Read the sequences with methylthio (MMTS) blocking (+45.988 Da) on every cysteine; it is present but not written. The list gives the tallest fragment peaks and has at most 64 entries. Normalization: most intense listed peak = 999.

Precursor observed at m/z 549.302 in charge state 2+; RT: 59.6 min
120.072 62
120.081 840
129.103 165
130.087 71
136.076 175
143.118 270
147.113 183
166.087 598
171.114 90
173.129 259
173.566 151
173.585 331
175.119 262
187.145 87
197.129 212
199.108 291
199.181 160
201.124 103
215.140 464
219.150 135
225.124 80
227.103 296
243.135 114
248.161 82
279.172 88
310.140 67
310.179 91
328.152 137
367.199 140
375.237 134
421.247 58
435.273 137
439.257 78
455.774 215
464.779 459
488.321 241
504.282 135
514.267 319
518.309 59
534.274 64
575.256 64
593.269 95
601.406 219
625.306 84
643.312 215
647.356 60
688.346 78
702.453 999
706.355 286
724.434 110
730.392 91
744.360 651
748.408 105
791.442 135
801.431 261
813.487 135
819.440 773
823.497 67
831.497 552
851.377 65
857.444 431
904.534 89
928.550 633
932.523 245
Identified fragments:
166.087,y1
279.172,y2
518.309,b5
647.356,b6
748.408,b7
819.440,b8
932.523,b9
730.392,b7-H2O
801.431,b8-H2O
199.181,a2
791.442,a8
904.534,a9
120.081,imm. F
Likeliest peptide: LLGPHETALF
P(correct): 99%
Calculated mass: 1096.5917 Da | Share of listed intensity explained: 24% | Cleavages seen: 5 of 9 | Protein: Guanine nucleotide-exchange factor SEC12 (Preb, Q9WUQ2) | Position in protein: 361-370 | Measured neutral mass: 1096.589 Da

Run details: Material from Mus musculus was analysed. Sample conditions: material: lacrimal gland; strain: BALB/c; health: healthy control; time: 38 weeks of age; extract: urea lysate, S-Trap tryptic digest. The sample was digested using trypsin. Spectra were recorded on Orbitrap Fusion ETD using HCD fragmentation.